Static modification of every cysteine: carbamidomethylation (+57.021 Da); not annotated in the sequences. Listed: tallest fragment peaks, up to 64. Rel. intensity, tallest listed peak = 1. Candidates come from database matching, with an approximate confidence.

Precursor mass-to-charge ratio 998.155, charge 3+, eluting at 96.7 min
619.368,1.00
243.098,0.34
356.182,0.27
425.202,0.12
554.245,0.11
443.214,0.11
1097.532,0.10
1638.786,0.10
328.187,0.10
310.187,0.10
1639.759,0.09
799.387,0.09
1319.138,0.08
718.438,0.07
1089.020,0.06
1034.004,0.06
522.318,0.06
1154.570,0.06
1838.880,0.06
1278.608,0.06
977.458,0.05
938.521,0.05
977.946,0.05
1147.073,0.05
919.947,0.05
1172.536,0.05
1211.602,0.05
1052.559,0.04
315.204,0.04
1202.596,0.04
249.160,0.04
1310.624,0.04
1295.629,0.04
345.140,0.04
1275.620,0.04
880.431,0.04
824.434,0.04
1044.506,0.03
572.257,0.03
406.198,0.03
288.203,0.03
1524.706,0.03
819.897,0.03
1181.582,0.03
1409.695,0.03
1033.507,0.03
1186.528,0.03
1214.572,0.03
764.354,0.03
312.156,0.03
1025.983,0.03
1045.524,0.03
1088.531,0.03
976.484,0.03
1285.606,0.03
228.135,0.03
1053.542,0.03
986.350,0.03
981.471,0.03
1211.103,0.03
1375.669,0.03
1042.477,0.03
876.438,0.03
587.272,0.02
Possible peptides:
1. (ac)-AELSEQVQNLSINDNNENGYVPPHLR	0.99
Mods: acetylation on the N-terminus; Explained intensity: 76%; Cleavages seen: 16 of 25; Protein: ATP-dependent RNA helicase DED1 (DED1, P06634); Protein positions: 2-27; Taxon: Saccharomyces cerevisiae; Measured neutral mass: 2991.443 Da; Residues the ladder does not order: A1-E2, S11-D14, N15-E17, G19-Y20, P23-H24, L25-R26
Interpreted peaks:
m/z 228.135: int QV
m/z 243.098: b2
m/z 288.203: y2
m/z 310.187: y5++
m/z 328.187: a3
m/z 345.140: int SEQ
m/z 356.182: b3
m/z 425.202: b4-H2O
m/z 443.214: b4
m/z 522.318: y4
m/z 554.245: b5-H2O
m/z 572.257: b5
m/z 619.368: y5
m/z 718.438: y6
m/z 799.387: b7
m/z 919.947: y16++
m/z 938.521: y8
m/z 976.484: y17++
m/z 1033.507: y18++
m/z 1034.004: y18++ isotope
m/z 1052.559: y9
m/z 1088.531: y19-H2O++
m/z 1089.020: y19-NH3++
m/z 1097.532: y19++
m/z 1147.073: y20++
m/z 1154.570: b10
m/z 1202.596: y21-NH3++
m/z 1211.103: y21++
m/z 1211.602: y21++ isotope
m/z 1275.620: y22++
m/z 1310.624: y23-NH3++
m/z 1319.138: y23++
m/z 1375.669: y24++
m/z 1409.695: y12
m/z 1838.880: y16

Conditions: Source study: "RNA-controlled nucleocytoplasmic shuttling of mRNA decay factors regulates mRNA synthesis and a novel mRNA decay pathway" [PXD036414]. Organism: Saccharomyces cerevisiae. Sample details: treatment: anti-FLAG pull-down (bait Xrn1-FLAG); extract: SDS-PAGE in-gel tryptic digest. The protein sample was treated with trypsin for digestion. Setup: Q Exactive, HCD.